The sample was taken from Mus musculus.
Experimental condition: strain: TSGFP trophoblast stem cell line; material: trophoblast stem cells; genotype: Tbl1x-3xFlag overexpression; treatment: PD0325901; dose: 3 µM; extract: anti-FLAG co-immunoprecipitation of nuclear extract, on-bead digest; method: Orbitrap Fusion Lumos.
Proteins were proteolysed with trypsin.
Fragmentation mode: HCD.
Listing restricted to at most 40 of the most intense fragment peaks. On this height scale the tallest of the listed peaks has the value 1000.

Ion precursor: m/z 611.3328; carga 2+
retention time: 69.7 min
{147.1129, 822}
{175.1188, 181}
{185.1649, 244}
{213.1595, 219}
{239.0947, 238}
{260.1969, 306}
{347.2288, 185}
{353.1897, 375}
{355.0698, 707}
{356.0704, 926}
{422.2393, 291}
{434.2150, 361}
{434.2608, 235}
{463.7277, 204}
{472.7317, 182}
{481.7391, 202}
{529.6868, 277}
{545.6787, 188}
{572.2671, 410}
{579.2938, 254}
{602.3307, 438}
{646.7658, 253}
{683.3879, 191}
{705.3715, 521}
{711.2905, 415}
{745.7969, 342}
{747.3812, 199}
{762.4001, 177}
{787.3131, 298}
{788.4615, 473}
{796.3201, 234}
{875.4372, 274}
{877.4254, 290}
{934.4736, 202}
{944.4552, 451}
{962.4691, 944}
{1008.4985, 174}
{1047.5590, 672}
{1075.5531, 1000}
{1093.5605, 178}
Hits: {"YNRPGTVSSLK": 0.99}
Theoretical neutral mass: 1220.6513 Da | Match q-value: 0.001 | Protein: Protein DEK (Dek, Q7TNV0) | Position in protein: 118-128 | Organism: Mus musculus | Neutral mass: 1220.651 Da
What each peak is: 147.1129 = y1, 260.1969 = y2, 347.2288 = y3, 434.2150 = b3, 434.2608 = y4, 472.7317 = b9-H2O++, 481.7391 = b9++, 602.3307 = parent-H2O++, 875.4372 = b8, 934.4736 = a9, 944.4552 = b9-H2O, 962.4691 = b9, 1047.5590 = a10, 1075.5531 = b10